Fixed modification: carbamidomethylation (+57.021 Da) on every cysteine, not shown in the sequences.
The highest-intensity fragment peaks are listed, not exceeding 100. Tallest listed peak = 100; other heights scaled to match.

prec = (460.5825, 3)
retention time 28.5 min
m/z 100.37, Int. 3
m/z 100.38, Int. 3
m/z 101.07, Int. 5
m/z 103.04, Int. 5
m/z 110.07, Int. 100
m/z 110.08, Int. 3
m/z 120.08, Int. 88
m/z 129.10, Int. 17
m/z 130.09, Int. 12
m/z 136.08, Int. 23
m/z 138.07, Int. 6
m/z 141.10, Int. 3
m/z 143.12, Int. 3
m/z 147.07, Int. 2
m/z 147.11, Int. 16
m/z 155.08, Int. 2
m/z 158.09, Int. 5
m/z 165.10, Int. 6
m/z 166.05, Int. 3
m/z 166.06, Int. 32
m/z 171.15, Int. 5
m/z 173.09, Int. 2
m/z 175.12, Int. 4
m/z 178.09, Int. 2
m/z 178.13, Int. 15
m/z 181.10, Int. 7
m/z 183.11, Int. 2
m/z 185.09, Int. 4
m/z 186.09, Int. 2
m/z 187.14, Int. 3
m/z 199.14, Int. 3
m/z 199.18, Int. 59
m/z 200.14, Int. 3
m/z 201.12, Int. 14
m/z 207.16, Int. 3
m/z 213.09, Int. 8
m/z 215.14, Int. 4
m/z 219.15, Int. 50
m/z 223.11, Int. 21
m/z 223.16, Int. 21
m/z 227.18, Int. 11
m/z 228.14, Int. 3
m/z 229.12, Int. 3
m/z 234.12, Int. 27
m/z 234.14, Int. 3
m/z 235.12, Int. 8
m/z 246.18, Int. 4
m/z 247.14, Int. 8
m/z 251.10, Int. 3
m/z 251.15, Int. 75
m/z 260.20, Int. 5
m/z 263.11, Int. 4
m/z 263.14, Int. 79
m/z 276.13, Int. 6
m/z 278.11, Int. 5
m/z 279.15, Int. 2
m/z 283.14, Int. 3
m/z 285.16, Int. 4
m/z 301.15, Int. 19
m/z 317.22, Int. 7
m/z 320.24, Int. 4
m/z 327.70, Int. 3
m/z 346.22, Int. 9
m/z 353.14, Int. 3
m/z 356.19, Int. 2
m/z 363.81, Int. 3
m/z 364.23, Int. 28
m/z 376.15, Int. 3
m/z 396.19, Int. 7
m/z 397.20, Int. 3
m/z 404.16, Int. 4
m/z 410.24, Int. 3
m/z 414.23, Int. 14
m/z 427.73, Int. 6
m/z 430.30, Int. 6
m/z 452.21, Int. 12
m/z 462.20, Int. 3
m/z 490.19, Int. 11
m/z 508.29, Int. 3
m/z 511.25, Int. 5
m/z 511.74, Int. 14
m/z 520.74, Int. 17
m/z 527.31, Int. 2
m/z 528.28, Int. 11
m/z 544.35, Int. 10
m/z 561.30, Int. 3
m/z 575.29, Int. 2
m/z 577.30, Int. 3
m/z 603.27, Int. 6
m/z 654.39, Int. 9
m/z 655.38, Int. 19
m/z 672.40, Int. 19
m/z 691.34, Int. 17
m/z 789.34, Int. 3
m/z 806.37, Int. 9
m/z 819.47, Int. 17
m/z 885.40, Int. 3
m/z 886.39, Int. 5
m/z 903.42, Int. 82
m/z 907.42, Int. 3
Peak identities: 147.11 [y1]; 301.15 [y3]; 414.23 [y4]; 528.28 [y5]; 691.34 [y6]; 806.37 [y7]; 903.42 [y8]; 452.21 [y8^2+]; 520.74 [y9^2+]; 227.18 [b2]; 129.10 [y1-18]; 130.09 [y1-17]; 283.14 [y3-18]; 511.25 [y5-17]; 789.34 [y7-17]; 885.40 [y8-18]; 886.39 [y8-17]; 511.74 [y9-18^2+]; 199.18 [a2]; 364.23 [int. ILH]; 376.15 [int. PDY]; 490.19 [int. PDYN]; 110.07 [imm H]; 136.08 [imm Y]
Peptide: IILHPDYNIN[Ammonia-loss]GK
Conf.: 75%

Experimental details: In terms of species, the sample is from Salmo salar. The proteins underwent trypsin digestion. MS2 spectra: HCD, acquired on Q Exactive.